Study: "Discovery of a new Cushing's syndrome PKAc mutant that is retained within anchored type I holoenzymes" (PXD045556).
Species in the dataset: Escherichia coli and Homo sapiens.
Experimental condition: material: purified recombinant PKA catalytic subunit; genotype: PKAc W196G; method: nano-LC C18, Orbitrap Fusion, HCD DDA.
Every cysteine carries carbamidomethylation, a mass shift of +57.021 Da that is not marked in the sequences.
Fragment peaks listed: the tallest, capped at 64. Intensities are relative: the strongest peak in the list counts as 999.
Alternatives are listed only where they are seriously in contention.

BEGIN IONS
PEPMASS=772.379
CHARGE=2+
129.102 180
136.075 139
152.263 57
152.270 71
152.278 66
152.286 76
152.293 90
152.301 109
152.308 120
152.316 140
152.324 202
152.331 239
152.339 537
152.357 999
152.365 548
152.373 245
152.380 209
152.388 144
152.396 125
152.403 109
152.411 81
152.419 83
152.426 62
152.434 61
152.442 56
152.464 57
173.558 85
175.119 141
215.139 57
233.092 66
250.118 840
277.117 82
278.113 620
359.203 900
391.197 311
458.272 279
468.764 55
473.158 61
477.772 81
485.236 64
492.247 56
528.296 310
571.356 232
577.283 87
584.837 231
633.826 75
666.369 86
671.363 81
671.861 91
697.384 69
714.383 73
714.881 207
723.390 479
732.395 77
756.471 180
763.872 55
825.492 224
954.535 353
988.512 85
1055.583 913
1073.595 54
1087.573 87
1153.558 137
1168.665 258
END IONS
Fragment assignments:
* 136.075 = imm. Y
* 175.119 = y1
* 215.139 = internal-IT
* 250.118 = a2
* 278.113 = b2
* 359.203 = y3
* 391.197 = b3
* 458.272 = y4
* 477.772 = y9-98^2
* 492.247 = b4
* 528.296 = y10-98^2
* 571.356 = y5
* 577.283 = y10^2
* 584.837 = y11-98^2
* 633.826 = y11^2
* 666.369 = y12-98^2
* 723.390 = precursor-98^2
* 756.471 = y7
* 763.872 = precursor-17^2
* 825.492 = y8-98
* 954.535 = y9-98
* 988.512 = b9-98
* 1055.583 = y10-98
* 1087.573 = b10-98
* 1153.558 = y10
* 1168.665 = y11-98
Rank 1: NYITES[+79.9663]GKIVPSR (prob. 99%)
Chemical formula: C64H107N18O24P; Calculated monoisotopic mass: 1542.7443 Da; Intensity explained: 56%; Bond coverage: 8 of 12